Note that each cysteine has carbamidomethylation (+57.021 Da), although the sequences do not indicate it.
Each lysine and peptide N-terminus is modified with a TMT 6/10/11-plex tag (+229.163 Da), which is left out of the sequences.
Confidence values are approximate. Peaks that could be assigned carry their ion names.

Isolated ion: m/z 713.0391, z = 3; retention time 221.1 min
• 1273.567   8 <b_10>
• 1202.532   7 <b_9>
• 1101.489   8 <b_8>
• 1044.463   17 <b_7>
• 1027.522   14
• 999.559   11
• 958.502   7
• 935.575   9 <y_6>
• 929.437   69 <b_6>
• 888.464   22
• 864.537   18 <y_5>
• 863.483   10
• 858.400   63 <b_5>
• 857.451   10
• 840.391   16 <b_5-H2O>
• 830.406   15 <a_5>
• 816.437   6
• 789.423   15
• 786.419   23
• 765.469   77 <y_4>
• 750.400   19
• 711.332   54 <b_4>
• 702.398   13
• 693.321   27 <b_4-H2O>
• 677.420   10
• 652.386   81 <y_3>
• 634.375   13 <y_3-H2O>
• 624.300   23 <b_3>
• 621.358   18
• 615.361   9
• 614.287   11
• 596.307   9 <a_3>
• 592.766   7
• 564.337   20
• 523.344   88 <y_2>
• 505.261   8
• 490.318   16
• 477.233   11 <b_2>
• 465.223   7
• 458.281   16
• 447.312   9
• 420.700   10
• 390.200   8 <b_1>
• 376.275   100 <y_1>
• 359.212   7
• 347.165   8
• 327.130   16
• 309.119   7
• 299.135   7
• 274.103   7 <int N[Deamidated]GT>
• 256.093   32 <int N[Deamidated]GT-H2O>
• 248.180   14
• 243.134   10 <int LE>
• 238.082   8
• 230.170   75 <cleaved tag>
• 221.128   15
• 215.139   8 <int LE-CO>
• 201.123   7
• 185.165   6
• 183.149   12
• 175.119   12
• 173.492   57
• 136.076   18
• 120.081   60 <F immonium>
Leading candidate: CSFSFAN[Deamidated]GTAVLEFK (99%)
Modified residues: deamidation on N7 | Elemental formula: C92[13C]8H151N19[15N]2O28S | Mass error: -0.6 ppm | Share of listed intensity explained: 65% | Cleavages seen: 14 of 14 | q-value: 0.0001

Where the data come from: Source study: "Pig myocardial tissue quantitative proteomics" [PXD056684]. Species sampled: Sus scrofa domesticus. Conditions of this sample: strain: Large White; material: myocardial tissue. The protease used was trypsin. Fragmentation: HCD; instrument: Orbitrap Fusion.